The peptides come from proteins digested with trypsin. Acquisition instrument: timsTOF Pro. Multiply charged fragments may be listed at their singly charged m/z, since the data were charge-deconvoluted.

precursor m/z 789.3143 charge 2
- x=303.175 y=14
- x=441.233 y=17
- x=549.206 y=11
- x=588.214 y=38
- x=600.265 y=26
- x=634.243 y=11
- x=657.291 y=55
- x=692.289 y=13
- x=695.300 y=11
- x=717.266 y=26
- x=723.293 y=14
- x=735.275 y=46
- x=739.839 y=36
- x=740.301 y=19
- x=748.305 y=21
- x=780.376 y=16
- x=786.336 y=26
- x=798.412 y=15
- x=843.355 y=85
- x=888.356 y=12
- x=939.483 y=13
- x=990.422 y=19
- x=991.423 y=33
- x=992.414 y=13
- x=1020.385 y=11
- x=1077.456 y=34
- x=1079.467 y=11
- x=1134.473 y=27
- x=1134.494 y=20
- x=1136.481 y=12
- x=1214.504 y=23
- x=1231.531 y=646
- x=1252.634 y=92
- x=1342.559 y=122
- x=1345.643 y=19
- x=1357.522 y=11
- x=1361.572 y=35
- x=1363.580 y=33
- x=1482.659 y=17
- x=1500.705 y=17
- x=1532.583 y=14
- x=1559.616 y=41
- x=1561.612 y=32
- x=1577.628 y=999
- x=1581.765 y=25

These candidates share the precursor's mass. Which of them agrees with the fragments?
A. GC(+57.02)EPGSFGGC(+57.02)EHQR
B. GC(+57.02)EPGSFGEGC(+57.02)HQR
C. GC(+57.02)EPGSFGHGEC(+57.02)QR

GC(+57.02)EPGSFGEGC(+57.02)HQR, labeled B. How many b and y ions does each candidate match? 9 for A, 11 for B and 9 for C.

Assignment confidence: 0.99
Peak assignments: 303.18 (y2) | 588.21 (b6) | 600.27 (y4) | 657.29 (y5) | 717.27 (b7-18) | 735.28 (b7) | 786.34 (y6) | 843.36 (y7) | 990.42 (y8) | 1077.46 (y9) | 1134.47 (y10) | 1214.50 (y11-17) | 1231.53 (y11) | 1342.56 (y12-18) | 1577.63 (precursor)